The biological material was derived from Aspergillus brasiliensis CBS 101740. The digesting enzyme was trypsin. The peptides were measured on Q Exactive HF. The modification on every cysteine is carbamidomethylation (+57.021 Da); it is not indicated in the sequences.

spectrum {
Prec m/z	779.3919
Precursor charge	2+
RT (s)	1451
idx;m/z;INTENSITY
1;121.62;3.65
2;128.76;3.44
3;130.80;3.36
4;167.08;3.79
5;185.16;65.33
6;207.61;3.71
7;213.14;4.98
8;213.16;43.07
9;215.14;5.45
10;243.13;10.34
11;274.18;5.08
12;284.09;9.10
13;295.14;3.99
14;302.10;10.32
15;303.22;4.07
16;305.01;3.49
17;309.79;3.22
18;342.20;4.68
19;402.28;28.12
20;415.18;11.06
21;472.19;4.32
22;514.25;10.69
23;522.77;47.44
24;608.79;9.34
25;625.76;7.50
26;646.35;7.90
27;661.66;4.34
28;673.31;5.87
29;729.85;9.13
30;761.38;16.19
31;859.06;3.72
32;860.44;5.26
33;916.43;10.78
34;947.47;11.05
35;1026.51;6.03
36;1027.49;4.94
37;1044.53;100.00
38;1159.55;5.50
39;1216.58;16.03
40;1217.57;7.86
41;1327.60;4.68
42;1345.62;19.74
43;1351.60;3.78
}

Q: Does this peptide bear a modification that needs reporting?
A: No.

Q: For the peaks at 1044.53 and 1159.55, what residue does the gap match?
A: Spacing 115.02 -> aspartate (D), residue mass 115.03.

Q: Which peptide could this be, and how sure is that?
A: VLEGDPSVDEDVRK
Conf.: confident, 99%

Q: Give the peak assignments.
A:
303.22,y2
402.28,y3
646.35,y5
761.38,y6
860.44,y7
947.47,y8
1044.53,y9
522.77,y9^2
1159.55,y10
1216.58,y11
608.79,y11^2
1345.62,y12
673.31,y12^2
729.85,y13^2
213.16,b2
342.20,b3
514.25,b5
1027.49,y9-NH3
1327.60,y12-H2O
185.16,a2
215.14,LE-CO internal
243.13,LE internal
284.09,EGD-H2O internal
302.10,EGD internal
415.18,LEGD internal

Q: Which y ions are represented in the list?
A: y2, y3, y5, y6, y7, y8, y9, y10, y11, y12 and y13.

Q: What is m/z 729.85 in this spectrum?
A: What appears at m/z 729.85 is y13^2, namely the last 13 residues (LEGDPSVDEDVRK), charge 2+.

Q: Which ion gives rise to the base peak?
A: The ion y9 gives the peak at m/z 1044.53; it corresponds to the last 9 residues (PSVDEDVRK), charge 1+.

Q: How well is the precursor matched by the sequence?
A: Theory gives m/z 779.3914; the error is then +0.7 ppm.